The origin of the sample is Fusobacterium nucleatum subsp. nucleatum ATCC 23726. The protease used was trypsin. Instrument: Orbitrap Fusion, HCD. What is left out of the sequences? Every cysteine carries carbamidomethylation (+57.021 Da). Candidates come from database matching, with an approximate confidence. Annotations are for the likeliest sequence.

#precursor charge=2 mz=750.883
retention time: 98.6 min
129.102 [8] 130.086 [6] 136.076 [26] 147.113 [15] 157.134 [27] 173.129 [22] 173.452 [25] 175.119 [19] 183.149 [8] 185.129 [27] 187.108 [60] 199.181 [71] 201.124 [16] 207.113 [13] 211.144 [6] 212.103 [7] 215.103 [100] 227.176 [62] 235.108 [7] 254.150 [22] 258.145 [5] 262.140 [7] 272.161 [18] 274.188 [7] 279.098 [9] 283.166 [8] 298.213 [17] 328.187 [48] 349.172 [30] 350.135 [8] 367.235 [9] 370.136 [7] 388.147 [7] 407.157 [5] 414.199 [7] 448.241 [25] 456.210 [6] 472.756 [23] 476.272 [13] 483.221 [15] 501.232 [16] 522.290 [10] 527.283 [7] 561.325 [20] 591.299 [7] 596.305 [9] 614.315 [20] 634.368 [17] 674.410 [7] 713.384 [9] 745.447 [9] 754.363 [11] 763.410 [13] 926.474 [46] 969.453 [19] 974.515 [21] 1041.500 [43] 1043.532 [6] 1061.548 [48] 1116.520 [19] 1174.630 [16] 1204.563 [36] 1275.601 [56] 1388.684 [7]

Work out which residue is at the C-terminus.
K = lysine.

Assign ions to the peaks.
y1-H2O 129.102; y1-NH3 130.086; imm. Y 136.076; y1 147.113; a2 157.134; b2 185.129; b3-H2O 254.150; y2-H2O 258.145; b3 272.161; b4-H2O 367.235; y4 476.272; y5 591.299; y6 754.363; y8 969.453; y9 1116.520

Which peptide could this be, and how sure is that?
ALSIFSQYDSLEK 0.99
Looks chimeric with: ILAYDYENFVVR/2 at m/z 751.39, with y1 175.119; b2 227.176; y2 274.188; b3 298.213; y5 634.368; y6 763.410; y7 926.474; y8 1041.500; y9 1204.563; y10 1275.601; y11 1388.684